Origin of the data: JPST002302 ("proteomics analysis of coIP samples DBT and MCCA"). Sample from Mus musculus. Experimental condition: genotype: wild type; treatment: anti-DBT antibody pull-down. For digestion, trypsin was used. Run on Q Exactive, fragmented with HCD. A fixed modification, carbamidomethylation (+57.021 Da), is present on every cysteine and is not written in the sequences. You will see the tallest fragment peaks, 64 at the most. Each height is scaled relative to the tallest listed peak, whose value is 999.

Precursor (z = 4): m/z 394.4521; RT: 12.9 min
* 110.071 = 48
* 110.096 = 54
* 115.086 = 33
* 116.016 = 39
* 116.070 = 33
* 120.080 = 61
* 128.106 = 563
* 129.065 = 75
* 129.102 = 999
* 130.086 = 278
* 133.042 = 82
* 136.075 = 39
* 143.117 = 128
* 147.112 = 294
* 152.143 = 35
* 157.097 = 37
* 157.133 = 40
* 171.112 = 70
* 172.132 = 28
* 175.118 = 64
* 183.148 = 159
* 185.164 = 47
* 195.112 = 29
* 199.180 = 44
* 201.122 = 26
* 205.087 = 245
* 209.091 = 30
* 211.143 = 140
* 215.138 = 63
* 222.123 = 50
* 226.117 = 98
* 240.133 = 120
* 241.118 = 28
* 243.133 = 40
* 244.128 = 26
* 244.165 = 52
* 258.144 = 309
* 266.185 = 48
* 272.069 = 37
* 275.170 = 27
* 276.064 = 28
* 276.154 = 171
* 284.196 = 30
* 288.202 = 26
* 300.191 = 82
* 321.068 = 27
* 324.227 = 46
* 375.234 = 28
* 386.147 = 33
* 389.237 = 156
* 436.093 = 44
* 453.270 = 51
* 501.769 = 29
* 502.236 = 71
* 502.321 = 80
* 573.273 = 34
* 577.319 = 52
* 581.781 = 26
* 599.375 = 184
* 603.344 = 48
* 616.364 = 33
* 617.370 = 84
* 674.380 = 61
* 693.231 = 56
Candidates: {"[Acetyl]-LKECCDKPLLEK": "80%", "LK[Acetyl]ECCDKPLLEK": "20%"}
Observed mass: 1573.779 Da
Peak assignments (top candidate): 129.10 y1-H2O | 128.11 a1 | 258.14 y2-H2O | 147.11 y1 | 130.09 y1-NH3 | 599.38 y5 | 276.15 y2 | 389.24 y3 | 133.04 immonium C(cam) | 300.19 y5++ | 502.32 y4 | 453.27 int(PLLE) | 266.19 b2-H2O | 324.23 int(PLL) | 436.09 int(CCD) | 573.27 b4 | 284.20 b2 | 501.77 y8++ | 581.78 y9++